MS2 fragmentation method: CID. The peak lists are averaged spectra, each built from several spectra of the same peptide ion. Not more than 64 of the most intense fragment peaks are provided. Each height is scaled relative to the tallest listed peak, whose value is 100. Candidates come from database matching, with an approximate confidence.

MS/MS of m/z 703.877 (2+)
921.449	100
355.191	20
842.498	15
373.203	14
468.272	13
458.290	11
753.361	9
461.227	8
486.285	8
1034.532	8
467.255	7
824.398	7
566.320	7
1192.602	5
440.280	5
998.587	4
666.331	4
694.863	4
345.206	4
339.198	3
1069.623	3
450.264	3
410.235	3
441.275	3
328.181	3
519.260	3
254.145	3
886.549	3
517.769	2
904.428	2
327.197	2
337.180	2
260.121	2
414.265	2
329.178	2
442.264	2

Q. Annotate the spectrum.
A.
m/z 254.145: b3-18
m/z 260.121: int TGT
m/z 345.206: a4
m/z 355.191: b4-18
m/z 373.203: b4
m/z 458.290: a5
m/z 461.227: y8^2
m/z 468.272: b5-18
m/z 486.285: b5
m/z 517.769: y9^2
m/z 519.260: y4
m/z 666.331: y5
m/z 694.863: parent-18^2
m/z 753.361: y6
m/z 824.398: y7
m/z 904.428: y8-17
m/z 921.449: y8
m/z 1034.532: y9
m/z 1192.602: y11

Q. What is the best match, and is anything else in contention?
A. LTGTIPASFAC(+57.02)LR, very high, 99%

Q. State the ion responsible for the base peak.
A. The peak at m/z 921.449 is y8: the last 8 residues (PASFACLR), charge 1+.

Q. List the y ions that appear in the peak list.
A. y4, y5, y6, y7, y8, y9 and y11.

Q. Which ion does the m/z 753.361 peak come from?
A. Ion y6 is the peak at m/z 753.361: the last 6 residues (SFACLR), charge 1+.

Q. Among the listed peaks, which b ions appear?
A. b4 and b5.